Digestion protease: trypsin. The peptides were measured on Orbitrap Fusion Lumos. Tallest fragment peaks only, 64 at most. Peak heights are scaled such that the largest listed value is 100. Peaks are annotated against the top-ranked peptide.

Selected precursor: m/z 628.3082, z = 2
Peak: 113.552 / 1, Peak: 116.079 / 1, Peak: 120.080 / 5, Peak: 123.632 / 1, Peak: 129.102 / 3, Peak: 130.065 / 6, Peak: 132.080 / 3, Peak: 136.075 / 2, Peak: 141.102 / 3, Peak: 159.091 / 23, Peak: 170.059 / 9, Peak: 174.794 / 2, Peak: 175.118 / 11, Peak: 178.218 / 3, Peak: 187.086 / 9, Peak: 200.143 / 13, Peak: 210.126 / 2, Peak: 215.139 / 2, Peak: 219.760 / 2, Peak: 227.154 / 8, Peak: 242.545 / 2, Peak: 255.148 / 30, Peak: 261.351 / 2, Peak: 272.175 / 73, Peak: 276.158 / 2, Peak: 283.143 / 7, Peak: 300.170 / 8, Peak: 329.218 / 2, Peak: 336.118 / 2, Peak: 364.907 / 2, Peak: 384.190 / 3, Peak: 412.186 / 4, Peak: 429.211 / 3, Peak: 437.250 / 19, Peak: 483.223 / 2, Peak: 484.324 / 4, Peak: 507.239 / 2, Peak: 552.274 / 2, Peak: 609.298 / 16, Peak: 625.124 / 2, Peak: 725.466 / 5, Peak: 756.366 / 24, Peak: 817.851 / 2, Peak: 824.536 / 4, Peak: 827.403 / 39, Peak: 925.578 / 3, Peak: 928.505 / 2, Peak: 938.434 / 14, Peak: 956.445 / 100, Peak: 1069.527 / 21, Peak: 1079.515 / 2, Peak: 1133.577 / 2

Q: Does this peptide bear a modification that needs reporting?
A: None to report.

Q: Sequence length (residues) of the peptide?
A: Length: 10 residues.

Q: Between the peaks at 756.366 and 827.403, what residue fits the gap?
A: Peak-to-peak difference 71.037; matches alanine (A), residue mass 71.037.

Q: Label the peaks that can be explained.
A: 175.118: y1, 437.250: y3, 552.274: y4, 609.298: y5, 756.366: y6, 827.403: y7, 956.445: y8, 1069.527: y9, 300.170: b2, 429.211: b3, 938.434: y8-H2O, 272.175: a2, 336.118: int GDY, 120.080: Imm-F, 136.075: Imm-Y, 159.091: Imm-W

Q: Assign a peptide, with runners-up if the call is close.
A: WIEAFGDYVR (99%)

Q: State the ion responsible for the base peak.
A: m/z 956.445 is y8: the last 8 residues (EAFGDYVR), charge 1+.

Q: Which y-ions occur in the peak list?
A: y1, y3, y4, y5, y6, y7, y8 and y9.